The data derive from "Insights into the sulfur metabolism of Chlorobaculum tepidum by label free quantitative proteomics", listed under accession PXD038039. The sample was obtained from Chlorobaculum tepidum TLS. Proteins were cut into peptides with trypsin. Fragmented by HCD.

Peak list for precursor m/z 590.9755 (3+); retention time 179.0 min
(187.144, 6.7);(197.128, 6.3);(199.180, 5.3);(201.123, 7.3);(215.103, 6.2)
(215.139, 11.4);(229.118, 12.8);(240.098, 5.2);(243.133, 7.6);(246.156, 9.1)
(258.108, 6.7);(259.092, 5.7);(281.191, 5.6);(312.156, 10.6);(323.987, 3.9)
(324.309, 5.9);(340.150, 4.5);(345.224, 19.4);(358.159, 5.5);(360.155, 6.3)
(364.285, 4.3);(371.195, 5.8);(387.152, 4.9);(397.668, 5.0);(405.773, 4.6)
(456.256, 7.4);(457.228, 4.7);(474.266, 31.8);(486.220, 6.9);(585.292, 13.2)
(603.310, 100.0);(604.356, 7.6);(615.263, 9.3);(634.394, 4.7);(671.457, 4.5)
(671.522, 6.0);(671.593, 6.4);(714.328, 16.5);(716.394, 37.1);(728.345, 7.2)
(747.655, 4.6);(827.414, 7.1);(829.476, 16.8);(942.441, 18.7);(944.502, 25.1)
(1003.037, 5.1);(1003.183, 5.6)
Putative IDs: {"VDIEQEIDLIEEVAR": "99%"}
Chemical formula: C76H127N19O29; Theoretical neutral mass: 1769.9047 Da; Mass error: -0.0 ppm; Species: Chlorobaculum tepidum
Fragment matches: 201.123 -> int DI-CO | 215.103 -> b2 | 215.139 -> int IE-CO | 229.118 -> int DI | 240.098 -> int EQ-H2O | 243.133 -> int IE | 246.156 -> y2 | 258.108 -> int EQ | 259.092 -> int EE | 340.150 -> int DIE-H2O | 345.224 -> y3 | 358.159 -> int DIE | 371.195 -> int IEQ | 387.152 -> int EQE | 456.256 -> y4-H2O | 457.228 -> b4 | 474.266 -> y4 | 486.220 -> int DIEQ | 585.292 -> b5 | 603.310 -> y5 | 714.328 -> b6 | 716.394 -> y6 | 827.414 -> b7 | 829.476 -> y7 | 942.441 -> b8 | 944.502 -> y8